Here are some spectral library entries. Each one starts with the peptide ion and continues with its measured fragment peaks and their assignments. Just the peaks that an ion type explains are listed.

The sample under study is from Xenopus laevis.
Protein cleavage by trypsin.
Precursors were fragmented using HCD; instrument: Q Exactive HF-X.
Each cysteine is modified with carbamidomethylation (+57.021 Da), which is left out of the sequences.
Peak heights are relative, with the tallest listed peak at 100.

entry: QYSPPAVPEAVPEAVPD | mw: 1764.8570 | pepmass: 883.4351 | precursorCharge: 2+
- 101.071 2 a1
- 136.076 1 immonium Y
- 169.133 1 int. VP-CO
- 197.128 1 int. VP
- 199.108 3 int. PE-CO
- 213.086 1 y2-H2O
- 227.103 19 int. PE
- 231.097 100 y2
- 264.133 1 a2
- 266.150 4 int. PPA
- 292.129 3 b2
- 298.140 39 int. PEA
- 330.166 2 y3
- 353.182 3 int. SPPA
- 362.133 1 b3-NH3
- 365.218 14 int. PPAV
- 379.160 3 b3
- 397.208 30 int. AVPE
- 459.186 1 b4-NH3
- 494.261 1 int. PAVPE
- 556.240 1 b5-NH3
- 591.312 2 int. PPAVPE
- 623.305 2 int. PEAVPE
- 627.296 5 y6
- 644.299 2 b6
- 715.377 3 a7
- 725.361 7 b7-H2O
- 726.351 5 b7-NH3
- 743.371 26 b7
- 969.467 1 b9
- 1023.495 2 y10
- 1040.505 5 b10
- 1121.559 8 b11-H2O
- 1139.572 13 b11
- 1436.703 1 b14
- 1517.774 1 b15-H2O
- 1535.774 2 b15
How sure: 0.99

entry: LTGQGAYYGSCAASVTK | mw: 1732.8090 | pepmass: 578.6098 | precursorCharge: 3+
- 101.071 31 immonium Q
- 129.102 32 y1-H2O
- 130.086 16 y1-NH3
- 133.043 10 immonium C(cam)
- 136.076 100 immonium Y
- 147.113 37 y1
- 187.144 7 a2
- 197.128 6 b2-H2O
- 215.139 9 b2
- 230.113 4 int. AAS
- 243.108 3 int. GQG
- 248.160 11 y2
- 292.129 6 int. GAY
- 347.229 5 y3
- 434.262 6 y4
- 505.297 11 y5
- 510.269 4 b6-H2O
- 528.280 4 b6
- 576.333 14 y6
- 673.333 6 b7-H2O
- 691.338 5 b7
- 736.367 8 y7
- 823.392 4 y8
- 862.415 7 y9-H2O
- 880.419 15 y9
- 1043.489 4 y10
How sure: 0.99

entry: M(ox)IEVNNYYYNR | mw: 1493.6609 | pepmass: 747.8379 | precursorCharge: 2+
- 102.055 4 immonium E
- 112.087 2 immonium R-NH3
- 136.076 6 immonium Y
- 175.119 12 y1
- 197.128 11 b2-CH4SO
- 201.123 6 int. EV-CO
- 211.107 3 int. EV-H2O
- 215.139 3 int. IE-CO
- 229.094 2 int. NN
- 229.118 3 int. EV
- 233.132 100 a2
- 243.134 4 int. IE
- 261.126 41 b2
- 272.135 4 y2-NH3
- 278.113 3 int. NY
- 289.162 7 y2
- 326.170 12 b3-CH4SO
- 372.157 3 b3-H2O
- 390.168 47 b3
- 392.157 3 int. NNY
- 425.240 4 b4-CH4SO
- 435.197 4 y3-NH3
- 452.225 15 y3
- 461.241 2 a4
- 489.237 4 b4
- 491.222 2 int. VNNY
- 598.262 3 y4-NH3
- 615.288 22 y4
- 778.351 18 y5
- 875.365 4 y6-NH3
- 892.393 21 y6
- 989.409 10 y7-NH3
- 1006.436 61 y7
- 1088.484 5 y8-NH3
- 1105.505 52 y8
- 1216.539 9 y9-H2O
- 1217.526 11 y9-NH3
- 1234.546 68 y9
- 1347.635 7 y10
How sure: 0.99

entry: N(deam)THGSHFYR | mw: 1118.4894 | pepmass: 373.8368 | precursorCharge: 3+
- 110.072 100 immonium H
- 112.087 4 immonium R-NH3
- 120.081 39 immonium F
- 136.076 6 immonium Y
- 145.061 3 int. GS
- 158.092 4 y1-NH3
- 167.093 6 int. HG-CO
- 175.119 28 y1
- 189.087 22 a2
- 195.088 17 int. HG
- 197.104 3 int. SH-CO
- 199.071 3 b2-H2O
- 217.082 5 b2
- 225.098 4 int. SH
- 239.115 5 int. TH
- 243.130 4 y3^2+
- 264.109 5 int. HGS-H2O
- 282.120 10 int. HGS
- 301.812 33 y7^3+
- 311.659 23 y4^2+
- 321.155 6 y2-NH3
- 335.494 9 y8^3+
- 338.182 40 y2
- 355.175 4 y5^2+
- 367.833 2 prec-H2O^3+
- 383.685 24 y6^2+
- 411.162 3 b4
- 419.178 5 int. HGSH
- 443.210 5 y7-H2O^2+
- 452.215 32 y7^2+
- 468.224 2 y3-NH3
- 485.251 67 y3
- 498.193 3 b5
- 622.310 9 y4
- 635.252 2 b6
- 709.341 9 y5
- 748.352 3 y6-H2O
- 749.340 2 y6-NH3
- 766.363 29 y6
How sure: 0.98

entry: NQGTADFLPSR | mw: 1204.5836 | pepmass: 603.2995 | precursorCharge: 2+
- 101.071 8 immonium Q
- 112.087 4 immonium R-NH3
- 120.081 13 immonium F
- 175.119 17 y1
- 215.114 6 a2
- 225.098 4 b2-H2O
- 226.082 35 b2-NH3
- 243.109 37 b2
- 262.150 4 y2
- 270.109 5 int. TAD-H2O
- 283.104 5 b3-NH3
- 288.119 4 int. TAD
- 300.131 5 b3
- 342.177 18 y3-NH3
- 359.203 62 y3
- 472.287 19 y4
- 537.273 8 y10-H2O^2+
- 619.356 55 y5
- 734.383 37 y6
- 805.421 34 y7
- 906.466 29 y8
- 945.481 12 y9-H2O
- 963.487 100 y9
- 1074.527 8 y10-NH3
How sure: 0.99